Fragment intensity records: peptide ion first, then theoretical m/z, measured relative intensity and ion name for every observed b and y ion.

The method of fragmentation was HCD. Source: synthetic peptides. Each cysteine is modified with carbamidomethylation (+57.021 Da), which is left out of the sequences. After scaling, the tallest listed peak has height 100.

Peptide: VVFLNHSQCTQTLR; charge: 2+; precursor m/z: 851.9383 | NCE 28
- 175.119 | 14 (y1)
- 199.144 | 17 (b2)
- 346.213 | 43 (b3)
- 565.772 | 16 (y9^2+)
- 573.340 | 13 (b5)
- 622.794 | 32 (y10^2+)
- 679.336 | 34 (y11^2+)
- 710.398 | 38 (b6)
- 752.870 | 100 (y12^2+)
- 778.388 | 13 (y6)
- 906.446 | 18 (y7)
- 993.478 | 94 (y8)
- 1130.537 | 44 (y9)
- 1244.580 | 45 (y10)

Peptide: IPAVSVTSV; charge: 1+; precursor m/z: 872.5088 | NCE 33
- 118.086 | 1 (y1)
- 205.118 | 8 (y2)
- 211.144 | 39 (b2)
- 282.181 | 100 (b3)
- 306.166 | 14 (y3)
- 381.250 | 53 (b4)
- 405.234 | 2 (y4)
- 468.282 | 43 (b5)
- 492.266 | 4 (y5)
- 567.350 | 17 (b6)
- 591.335 | 3 (y6)
- 668.398 | 9 (b7)
- 755.430 | 2 (b8)
- 759.425 | 10 (y8)

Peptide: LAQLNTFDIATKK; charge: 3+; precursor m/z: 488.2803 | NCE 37
- 147.113 | 29 (y1)
- 185.128 | 60 (b2)
- 275.208 | 54 (y2)
- 280.692 | 4 (y5^2+)
- 313.187 | 61 (b3)
- 376.255 | 59 (y3)
- 411.740 | 5 (y7^2+)
- 426.271 | 10 (b4)
- 447.293 | 100 (y4)
- 462.263 | 7 (y8^2+)
- 519.285 | 5 (y9^2+)
- 540.314 | 6 (b5)
- 560.377 | 66 (y5)
- 575.827 | 5 (y10^2+)
- 639.856 | 1 (y11^2+)
- 641.362 | 7 (b6)
- 675.404 | 94 (y6)
- 822.472 | 48 (y7)
- 903.457 | 2 (b8)
- 923.520 | 33 (y8)
- 1037.563 | 41 (y9)
- 1150.647 | 21 (y10)

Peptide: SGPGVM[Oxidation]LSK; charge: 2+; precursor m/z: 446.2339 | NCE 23
- 145.061 | 4 (b2)
- 147.113 | 1 (y1)
- 234.145 | 2 (y2)
- 242.114 | 1 (b3)
- 299.135 | 1 (b4)
- 325.681 | 1 (y6^2+)
- 347.229 | 1 (y3)
- 374.207 | 100 (y7^2+)
- 398.203 | 1 (b5)
- 402.718 | 12 (y8^2+)
- 494.264 | 4 (y4)
- 545.239 | 1 (b6)
- 593.333 | 2 (y5)
- 650.354 | 6 (y6)
- 658.323 | 1 (b7)
- 745.355 | 1 (b8)
- 747.407 | 6 (y7)
- 804.428 | 1 (y8)

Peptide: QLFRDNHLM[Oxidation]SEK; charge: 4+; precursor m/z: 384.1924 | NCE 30
- 147.113 | 100 (y1)
- 273.163 | 3 (b4^2+)
- 276.155 | 16 (y2)
- 312.157 | 12 (y5^2+)
- 363.187 | 46 (y3)
- 380.687 | 16 (y6^2+)
- 382.517 | 49 (y9^3+)
- 420.205 | 18 (b10^3+)
- 431.540 | 75 (y10^3+)
- 437.708 | 18 (y7^2+)
- 463.219 | 19 (b11^3+)
- 469.235 | 14 (y11^3+)
- 510.223 | 38 (y4)
- 623.307 | 29 (y5)
- 660.346 | 4 (b5)

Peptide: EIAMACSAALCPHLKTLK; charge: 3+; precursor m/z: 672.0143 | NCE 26
- 147.113 | 3 (y1)
- 243.134 | 19 (b2)
- 314.171 | 13 (b3)
- 489.340 | 4 (y4)
- 590.847 | 4 (y10^2+)
- 626.366 | 18 (y11^2+)
- 669.882 | 33 (y12^2+)
- 749.897 | 67 (y13^2+)
- 785.416 | 100 (y14^2+)
- 836.535 | 17 (y7)
- 850.936 | 43 (y15^2+)
- 886.454 | 76 (y16^2+)
- 996.566 | 10 (y8)
- 1109.650 | 3 (y9)

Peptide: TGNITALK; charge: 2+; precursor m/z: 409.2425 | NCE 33
- 147.113 | 100 (y1)
- 159.076 | 68 (b2)
- 260.197 | 35 (y2)
- 273.119 | 30 (b3)
- 331.234 | 35 (y3)
- 386.203 | 17 (b4)
- 432.282 | 81 (y4)
- 545.366 | 36 (y5)
- 659.409 | 62 (y6)
- 716.430 | 62 (y7)